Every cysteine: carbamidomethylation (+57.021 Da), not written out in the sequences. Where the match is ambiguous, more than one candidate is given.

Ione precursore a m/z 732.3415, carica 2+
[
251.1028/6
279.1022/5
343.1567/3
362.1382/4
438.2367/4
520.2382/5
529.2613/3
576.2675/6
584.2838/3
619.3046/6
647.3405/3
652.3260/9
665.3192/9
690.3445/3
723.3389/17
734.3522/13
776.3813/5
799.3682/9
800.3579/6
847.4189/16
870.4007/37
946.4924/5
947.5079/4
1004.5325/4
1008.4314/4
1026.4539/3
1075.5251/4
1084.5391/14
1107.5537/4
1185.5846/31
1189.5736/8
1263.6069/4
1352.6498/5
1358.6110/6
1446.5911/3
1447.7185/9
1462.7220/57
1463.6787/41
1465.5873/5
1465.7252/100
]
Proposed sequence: DYTK[+86.0368]AM[+15.9949]DVYQK
Match confidence: 90%
Lower-ranked matches: none
Modifications: hydroxyisobutyrylation on K4 and oxidation on M6 | Monoisotopic mass: 1462.6650 Da | Precursor mass error: +2.4 ppm | Bond coverage: 6 of 10 | Protein match: Stress-induced-phosphoprotein 1 (Stip1, Q60864) | Species: Mus musculus | Order taken from the database: D1-Y2, D7-V8, Y9-K11
Peak identities: a2 (251.1028) | b2 (279.1022) | b3-H2O (362.1382) | y3 (438.2367) | b4-H2O (576.2675) | y9-H2O^2 (584.2838) | y5 (652.3260) | b5 (665.3192) | precursor-H2O^2 (723.3389) | y6 (799.3682) | y7 (870.4007) | b8-H2O (1008.4314) | b8 (1026.4539) | y8 (1084.5391) | y9 (1185.5846) | precursor (1463.6787)

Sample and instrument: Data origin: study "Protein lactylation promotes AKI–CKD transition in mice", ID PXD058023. The origin of the sample is Mus musculus. Peptides were produced with trypsin as the protease. MS/MS acquired on timsTOF Pro. Processing: isotope clusters collapsed and converted to charge 1; other peaks left as measured.